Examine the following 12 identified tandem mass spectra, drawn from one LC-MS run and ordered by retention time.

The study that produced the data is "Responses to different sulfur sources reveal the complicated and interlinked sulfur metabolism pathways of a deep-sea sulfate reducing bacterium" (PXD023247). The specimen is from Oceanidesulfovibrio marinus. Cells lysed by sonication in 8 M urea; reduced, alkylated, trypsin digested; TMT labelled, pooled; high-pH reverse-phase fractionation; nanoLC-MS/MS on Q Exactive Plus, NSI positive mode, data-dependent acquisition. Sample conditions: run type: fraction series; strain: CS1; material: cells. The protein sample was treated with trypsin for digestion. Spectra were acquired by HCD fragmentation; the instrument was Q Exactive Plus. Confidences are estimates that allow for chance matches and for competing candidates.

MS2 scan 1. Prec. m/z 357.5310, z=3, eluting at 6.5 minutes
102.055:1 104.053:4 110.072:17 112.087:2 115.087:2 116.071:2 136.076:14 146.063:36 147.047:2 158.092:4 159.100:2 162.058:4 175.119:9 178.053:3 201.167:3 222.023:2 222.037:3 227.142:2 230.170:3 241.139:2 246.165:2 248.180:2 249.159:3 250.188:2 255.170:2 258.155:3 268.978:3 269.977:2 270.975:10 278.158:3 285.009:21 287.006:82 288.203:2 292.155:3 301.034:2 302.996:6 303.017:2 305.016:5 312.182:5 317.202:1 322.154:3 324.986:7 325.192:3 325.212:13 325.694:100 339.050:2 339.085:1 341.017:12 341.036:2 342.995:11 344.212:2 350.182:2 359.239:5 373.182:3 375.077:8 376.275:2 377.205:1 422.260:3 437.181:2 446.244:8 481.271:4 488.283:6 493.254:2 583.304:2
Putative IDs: {"(+229.16)-SEHEALR": "90%"}
Molecular formula: C42[13C]4H76N13[15N]O15
Mass error: -0.7 ppm
Source protein: Cytidine deaminase (DQK91_14575, A0A6P1ZG99)
Taxon: Oceanidesulfovibrio marinus
Stretches of unproven order: none
Fragment matches: 102.06 [immonium E]; 110.07 [immonium H]; 112.09 [immonium R-NH3]; 158.09 [y1-NH3]; 175.12 [y1]; 230.17 [tag ion]; 288.20 [y2]; 292.16 [b3^2+]; 317.20 [b1]; 359.24 [y3]; 446.24 [b2]; 488.28 [y4]; 583.30 [b3]

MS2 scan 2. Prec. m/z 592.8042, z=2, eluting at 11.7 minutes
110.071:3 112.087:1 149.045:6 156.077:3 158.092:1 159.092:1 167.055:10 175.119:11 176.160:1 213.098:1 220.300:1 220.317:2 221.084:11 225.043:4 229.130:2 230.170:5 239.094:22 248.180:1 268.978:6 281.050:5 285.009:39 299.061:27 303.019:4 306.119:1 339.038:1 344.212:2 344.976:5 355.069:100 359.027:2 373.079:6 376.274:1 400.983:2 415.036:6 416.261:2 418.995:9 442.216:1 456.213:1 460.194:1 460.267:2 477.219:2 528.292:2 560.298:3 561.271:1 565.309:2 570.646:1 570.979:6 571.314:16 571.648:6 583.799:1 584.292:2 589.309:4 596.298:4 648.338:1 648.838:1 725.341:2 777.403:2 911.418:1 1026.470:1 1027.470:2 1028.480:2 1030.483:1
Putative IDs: {"(+229.16)-NHDEWVR": "90%"}
Molecular formula: C49[13C]4H78N15[15N]O15
Mass error: +0.1 ppm
Source protein: FAD-binding protein (DQK91_10490, A0A6P1ZFW2)
Taxon: Oceanidesulfovibrio marinus
Stretches of unproven order: H2-D3
Fragment matches: 110.07 [immonium H]; 112.09 [immonium R-NH3]; 158.09 [y1-NH3]; 159.09 [immonium W]; 175.12 [y1]; 230.17 [tag ion]; 344.21 [b1]; 456.21 [b5^2+]; 460.27 [y3]; 583.80 [precursor-H2O^2+]; 584.29 [precursor-NH3^2+]; 589.31 [y4]; 596.30 [b3]; 725.34 [b4]; 911.42 [b5]

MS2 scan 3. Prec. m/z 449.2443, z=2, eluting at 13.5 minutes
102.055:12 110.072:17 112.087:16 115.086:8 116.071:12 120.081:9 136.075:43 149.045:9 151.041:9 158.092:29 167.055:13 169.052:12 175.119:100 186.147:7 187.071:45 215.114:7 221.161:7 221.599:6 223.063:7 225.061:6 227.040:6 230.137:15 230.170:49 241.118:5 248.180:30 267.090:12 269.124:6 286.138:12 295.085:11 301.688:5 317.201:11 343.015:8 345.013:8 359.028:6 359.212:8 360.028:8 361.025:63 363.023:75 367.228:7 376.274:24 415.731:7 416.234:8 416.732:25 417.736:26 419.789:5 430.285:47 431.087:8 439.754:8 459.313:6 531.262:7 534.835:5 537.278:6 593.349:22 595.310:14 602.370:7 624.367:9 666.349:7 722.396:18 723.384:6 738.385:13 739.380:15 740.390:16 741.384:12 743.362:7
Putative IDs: {"(+42.01)-SLSPPAAGR": "90%"}
Molecular formula: C38H64N12O13
Mass error: +2.7 ppm
Stretches of unproven order: S1-A6
Fragment matches: 102.06 [a1]; 112.09 [immonium R-NH3]; 158.09 [y1-NH3]; 175.12 [y1]; 215.11 [y2-NH3]; 595.31 [b6]; 666.35 [b7]

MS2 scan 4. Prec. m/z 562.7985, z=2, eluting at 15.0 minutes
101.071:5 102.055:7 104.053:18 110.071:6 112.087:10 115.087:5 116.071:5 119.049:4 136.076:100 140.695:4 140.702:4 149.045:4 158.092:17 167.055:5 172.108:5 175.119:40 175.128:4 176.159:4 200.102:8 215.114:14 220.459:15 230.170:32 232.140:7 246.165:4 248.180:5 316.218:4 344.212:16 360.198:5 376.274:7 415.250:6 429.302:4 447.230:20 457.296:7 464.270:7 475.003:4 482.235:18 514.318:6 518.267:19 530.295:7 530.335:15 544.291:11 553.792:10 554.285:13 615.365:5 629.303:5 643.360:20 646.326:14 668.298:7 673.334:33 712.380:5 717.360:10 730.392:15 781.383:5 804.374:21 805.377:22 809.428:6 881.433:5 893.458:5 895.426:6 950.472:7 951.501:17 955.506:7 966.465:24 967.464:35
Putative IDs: {"(+229.16)-NLGESYGR": "99%"}
Molecular formula: C45[13C]4H78N13[15N]O16
Mass error: -0.0 ppm
Source protein: Flagellin (DQK91_02060, A0A6P1ZLN9)
Taxon: Oceanidesulfovibrio marinus
Stretches of unproven order: none
Fragment matches: 102.06 [immonium E]; 112.09 [immonium R-NH3]; 136.08 [immonium Y]; 158.09 [y1-NH3]; 175.12 [y1]; 215.11 [y2-NH3]; 230.17 [tag ion]; 232.14 [y2]; 316.22 [a1]; 344.21 [b1]; 429.30 [a2]; 457.30 [b2]; 482.24 [y4]; 514.32 [b3]; 553.79 [precursor-H2O^2+]; 554.29 [precursor-NH3^2+]; 615.37 [a4]; 643.36 [b4]; 668.30 [y6]; 712.38 [b5-H2O]; 730.39 [b5]; 781.38 [y7]; 893.46 [b6]; 950.47 [b7]
Looks chimeric with: (+229.16)-GQEEMYAQASANR (3+), giving 360.20 [y3]; 415.25 [b2]; 447.23 [y4]; 518.27 [y5]; 544.29 [b3]; 646.33 [y6]; 673.33 [b4]; 717.36 [y7]; 804.37 [b5]

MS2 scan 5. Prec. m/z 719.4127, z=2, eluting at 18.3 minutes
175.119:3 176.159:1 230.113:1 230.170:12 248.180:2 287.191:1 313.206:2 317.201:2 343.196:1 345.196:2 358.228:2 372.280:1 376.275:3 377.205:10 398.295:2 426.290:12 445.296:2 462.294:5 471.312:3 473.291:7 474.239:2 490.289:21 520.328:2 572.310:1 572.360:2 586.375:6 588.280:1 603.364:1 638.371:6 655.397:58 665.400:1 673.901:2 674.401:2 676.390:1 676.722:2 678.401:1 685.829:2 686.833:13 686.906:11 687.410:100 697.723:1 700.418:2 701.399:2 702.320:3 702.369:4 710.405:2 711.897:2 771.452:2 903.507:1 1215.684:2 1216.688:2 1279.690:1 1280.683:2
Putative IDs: {"(+229.16)-GALTQAM(+15.99)GSK(+229.16)": "90%"}
Molecular formula: C55[13C]8H110N14[15N]2O19S
Mass error: +3.2 ppm
Source protein: Selenocysteine-specific elongation factor (selB, A0A6P1ZIN4)
Taxon: Oceanidesulfovibrio marinus
Stretches of unproven order: G8-S9
Fragment matches: 230.17 [tag ion]; 287.19 [b1]; 358.23 [b2]; 376.28 [y1]; 445.30 [y2-H2O]; 471.31 [b3]; 520.33 [y3]; 572.36 [b4]; 603.36 [y4-CH4SO]; 674.40 [y5-CH4SO]; 687.41 [precursor-CH4SO^2+]; 700.42 [b5]; 710.41 [precursor-H2O^2+]; 771.45 [b6]; 903.51 [y7-CH4SO]

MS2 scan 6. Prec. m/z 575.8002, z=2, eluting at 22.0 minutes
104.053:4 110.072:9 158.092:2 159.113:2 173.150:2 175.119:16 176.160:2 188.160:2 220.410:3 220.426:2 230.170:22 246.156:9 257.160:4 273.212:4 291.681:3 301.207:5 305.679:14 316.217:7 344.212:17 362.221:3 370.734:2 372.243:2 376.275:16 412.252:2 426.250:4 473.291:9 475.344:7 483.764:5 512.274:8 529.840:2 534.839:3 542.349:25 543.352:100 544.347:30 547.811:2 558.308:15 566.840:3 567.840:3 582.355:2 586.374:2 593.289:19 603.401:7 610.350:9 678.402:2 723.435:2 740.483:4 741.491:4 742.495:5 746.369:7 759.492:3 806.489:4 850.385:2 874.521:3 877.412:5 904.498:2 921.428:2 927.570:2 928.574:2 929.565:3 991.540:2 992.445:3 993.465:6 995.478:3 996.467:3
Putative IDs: {"(+229.16)-AAADMGMVR": "99%"}
Molecular formula: C44[13C]4H84N13[15N]O14S2
Mass error: +1.8 ppm
Source protein: Phosphoheptose isomerase (gmhA, A0A6P1ZGZ7)
Taxon: Oceanidesulfovibrio marinus
Stretches of unproven order: A3-D4, M5-G6
Fragment matches: 104.05 [immonium M]; 158.09 [y1-NH3]; 175.12 [y1]; 230.17 [tag ion]; 257.16 [y2-NH3]; 273.21 [a1]; 301.21 [b1]; 372.24 [b2]; 558.31 [b4]; 593.29 [y5]; 746.37 [b6]; 850.39 [y8]; 877.41 [b7]

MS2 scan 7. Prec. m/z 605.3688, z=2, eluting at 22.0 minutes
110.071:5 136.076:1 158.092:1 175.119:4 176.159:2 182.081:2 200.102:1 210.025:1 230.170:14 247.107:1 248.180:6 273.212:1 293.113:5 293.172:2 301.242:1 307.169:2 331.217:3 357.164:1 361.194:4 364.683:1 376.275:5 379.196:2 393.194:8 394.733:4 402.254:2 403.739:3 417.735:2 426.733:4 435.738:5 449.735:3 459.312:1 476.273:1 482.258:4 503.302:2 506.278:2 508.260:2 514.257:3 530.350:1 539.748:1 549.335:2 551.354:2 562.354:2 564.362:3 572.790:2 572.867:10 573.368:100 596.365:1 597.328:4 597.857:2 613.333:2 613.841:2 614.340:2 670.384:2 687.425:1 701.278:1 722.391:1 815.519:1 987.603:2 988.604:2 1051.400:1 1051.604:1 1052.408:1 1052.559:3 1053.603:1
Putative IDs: {"(+229.16)-TATLAM(+15.99)K(+229.16)": "90%"}
Molecular formula: C47[13C]8H98N10[15N]2O15S
Mass error: +2.2 ppm
Stretches of unproven order: L4-A5
Fragment matches: 230.17 [tag ion]; 331.22 [b1]; 376.28 [y1]; 402.25 [b2]; 459.31 [y2-CH4SO]; 503.30 [b3]; 506.28 [y2-NH3]; 530.35 [y3-CH4SO]; 573.37 [precursor-CH4SO^2+]; 596.37 [precursor-H2O^2+]; 687.43 [b5]; 815.52 [y6-CH4SO]

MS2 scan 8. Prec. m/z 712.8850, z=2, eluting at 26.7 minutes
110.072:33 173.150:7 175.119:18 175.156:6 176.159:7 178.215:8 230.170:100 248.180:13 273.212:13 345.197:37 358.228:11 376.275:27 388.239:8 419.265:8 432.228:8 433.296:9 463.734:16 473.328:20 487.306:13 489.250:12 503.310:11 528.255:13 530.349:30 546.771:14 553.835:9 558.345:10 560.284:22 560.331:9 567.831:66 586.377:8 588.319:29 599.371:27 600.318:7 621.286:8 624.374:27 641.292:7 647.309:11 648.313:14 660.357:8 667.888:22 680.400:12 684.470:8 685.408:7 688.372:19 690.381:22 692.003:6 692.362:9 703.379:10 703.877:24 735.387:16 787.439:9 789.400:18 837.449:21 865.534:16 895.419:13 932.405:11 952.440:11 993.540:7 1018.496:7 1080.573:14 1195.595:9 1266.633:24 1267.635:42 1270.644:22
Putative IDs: {"(+229.16)-DSGVFC(+57.02)GPK(+229.16)": "99%"}
Molecular formula: C57[13C]8H103N13[15N]2O18S
Mass error: +1.3 ppm
Stretches of unproven order: none
Fragment matches: 230.17 [tag ion]; 345.20 [b1]; 376.28 [y1]; 432.23 [b2]; 473.33 [y2]; 489.25 [b3]; 530.35 [y3]; 588.32 [b4]; 690.38 [y4]; 703.88 [precursor-H2O^2+]; 735.39 [b5]; 837.45 [y5]; 895.42 [b6]; 952.44 [b7]; 993.54 [y7]; 1080.57 [y8]

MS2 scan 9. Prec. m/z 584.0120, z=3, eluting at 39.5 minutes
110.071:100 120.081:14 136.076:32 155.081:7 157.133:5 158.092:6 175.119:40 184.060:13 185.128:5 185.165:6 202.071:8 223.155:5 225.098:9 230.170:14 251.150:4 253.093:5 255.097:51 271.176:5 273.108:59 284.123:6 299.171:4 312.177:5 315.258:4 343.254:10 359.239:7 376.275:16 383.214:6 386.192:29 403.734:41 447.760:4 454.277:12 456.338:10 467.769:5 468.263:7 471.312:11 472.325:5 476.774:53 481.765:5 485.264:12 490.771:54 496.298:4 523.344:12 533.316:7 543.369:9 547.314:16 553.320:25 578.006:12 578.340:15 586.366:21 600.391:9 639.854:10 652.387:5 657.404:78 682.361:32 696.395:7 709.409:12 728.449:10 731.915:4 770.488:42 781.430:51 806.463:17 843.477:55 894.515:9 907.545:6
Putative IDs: {"(+229.16)-LLSGQDHLANLALR": "99%"}
Molecular formula: C74[13C]4H133N22[15N]O22
Mass error: +2.4 ppm
Source protein: Polysaccharide export outer membrane protein (E8L03_20180, A0ABX6NK97)
Taxon: Oceanidesulfovibrio marinus
Stretches of unproven order: none
Fragment matches: 110.07 [immonium H]; 157.13 [int LA-CO]; 158.09 [y1-NH3]; 175.12 [y1]; 185.13 [int LA]; 223.16 [int HL-CO]; 225.10 [int DH-CO]; 230.17 [tag ion]; 251.15 [int HL]; 253.09 [int DH]; 271.18 [y2-NH3]; 299.17 [int LAN]; 315.26 [a1]; 343.25 [b1]; 359.24 [y3]; 454.28 [y8^2+]; 456.34 [b2]; 472.33 [y4]; 481.77 [b7-H2O^2+]; 490.77 [b7^2+]; 543.37 [b3]; 547.31 [b8^2+]; 578.01 [precursor-H2O^3+]; 578.34 [precursor-NH3^3+]; 586.37 [y5]; 600.39 [b4]; 639.85 [b10^2+]; 657.40 [y6]; 696.40 [b11^2+]; 728.45 [b5]; 731.92 [b12^2+]; 770.49 [y7]; 843.48 [b6]; 907.55 [y8]

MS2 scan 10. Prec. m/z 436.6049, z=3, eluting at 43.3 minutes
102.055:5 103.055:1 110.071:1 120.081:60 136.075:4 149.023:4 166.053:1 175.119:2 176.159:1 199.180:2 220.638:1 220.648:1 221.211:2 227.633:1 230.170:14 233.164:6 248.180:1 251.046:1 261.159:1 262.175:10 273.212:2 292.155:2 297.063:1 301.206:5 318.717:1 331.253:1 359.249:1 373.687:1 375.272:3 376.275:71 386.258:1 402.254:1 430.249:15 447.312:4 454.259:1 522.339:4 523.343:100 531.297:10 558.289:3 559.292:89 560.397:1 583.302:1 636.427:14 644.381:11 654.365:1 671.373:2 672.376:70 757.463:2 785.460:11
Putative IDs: {"(+229.16)-AEELLFK(+229.16)": "98%"}
Molecular formula: C56[13C]8H104N10[15N]2O16
Mass error: +2.0 ppm
Stretches of unproven order: none
Fragment matches: 102.06 [immonium E]; 120.08 [immonium F]; 230.17 [tag ion]; 233.16 [int LF-CO]; 261.16 [int LF]; 262.18 [y2^2+]; 273.21 [a1]; 301.21 [b1]; 318.72 [y3^2+]; 359.25 [y1-NH3]; 376.28 [y1]; 402.25 [a2]; 430.25 [b2]; 523.34 [y2]; 531.30 [a3]; 559.29 [b3]; 636.43 [y3]; 644.38 [a4]; 654.37 [b4-H2O]; 672.38 [b4]; 757.46 [a5]; 785.46 [b5]

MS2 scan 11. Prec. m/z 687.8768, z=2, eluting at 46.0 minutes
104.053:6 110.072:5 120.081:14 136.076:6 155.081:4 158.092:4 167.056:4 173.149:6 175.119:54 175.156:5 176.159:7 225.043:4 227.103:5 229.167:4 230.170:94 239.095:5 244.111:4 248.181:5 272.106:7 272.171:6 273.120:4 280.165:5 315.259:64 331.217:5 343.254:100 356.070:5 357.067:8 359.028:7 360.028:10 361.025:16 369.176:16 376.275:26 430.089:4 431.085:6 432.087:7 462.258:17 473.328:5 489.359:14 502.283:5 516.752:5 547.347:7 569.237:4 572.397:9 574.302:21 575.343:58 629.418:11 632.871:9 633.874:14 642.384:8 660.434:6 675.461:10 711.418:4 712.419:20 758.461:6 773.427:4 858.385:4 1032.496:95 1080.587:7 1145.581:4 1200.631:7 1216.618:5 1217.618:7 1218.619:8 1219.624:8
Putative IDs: {"(+229.16)-IPAMMQALDR": "90%"}
Molecular formula: C56[13C]4H104N15[15N]O16S2
Mass error: +2.1 ppm
Source protein: FAD-binding protein (DQK91_10490, A0A6P1ZFW2)
Taxon: Oceanidesulfovibrio marinus
Stretches of unproven order: P2-M4, Q6-D9
Fragment matches: 104.05 [immonium M]; 158.09 [y1-NH3]; 175.12 [y1]; 230.17 [tag ion]; 273.12 [y2-NH3]; 315.26 [a1]; 343.25 [b1]; 516.75 [y9^2+]; 642.38 [b4]; 773.43 [b5]; 1032.50 [y9]; 1200.63 [b9]

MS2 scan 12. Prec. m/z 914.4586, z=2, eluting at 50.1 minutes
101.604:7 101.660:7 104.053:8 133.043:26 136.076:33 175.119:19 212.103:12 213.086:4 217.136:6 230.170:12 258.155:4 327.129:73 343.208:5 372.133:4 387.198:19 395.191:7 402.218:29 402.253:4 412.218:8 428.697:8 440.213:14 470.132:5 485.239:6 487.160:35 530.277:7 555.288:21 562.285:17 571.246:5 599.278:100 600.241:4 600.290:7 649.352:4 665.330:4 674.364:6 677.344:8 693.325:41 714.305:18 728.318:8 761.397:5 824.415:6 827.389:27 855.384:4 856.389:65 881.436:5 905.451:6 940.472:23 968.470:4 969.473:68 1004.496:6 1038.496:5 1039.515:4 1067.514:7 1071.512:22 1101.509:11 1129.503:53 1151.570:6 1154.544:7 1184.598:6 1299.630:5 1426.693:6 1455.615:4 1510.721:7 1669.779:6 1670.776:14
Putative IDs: {"(+229.16)-GDQFFGWSPVATMR": "90%"}
Molecular formula: C81[13C]4H123N20[15N]O22S
Mass error: +2.7 ppm
Stretches of unproven order: G1-D2, P9-M13
Fragment matches: 104.05 [immonium M]; 175.12 [y1]; 230.17 [tag ion]; 402.22 [b2]; 530.28 [b3]; 649.35 [a4]; 674.36 [y6]; 677.34 [b4]; 761.40 [y7]; 824.42 [b5]; 881.44 [b6]; 905.45 [precursor-H2O^2+]; 1004.50 [y9]; 1039.52 [a7]; 1067.51 [b7]; 1151.57 [y10]; 1154.54 [b8]; 1426.69 [y12]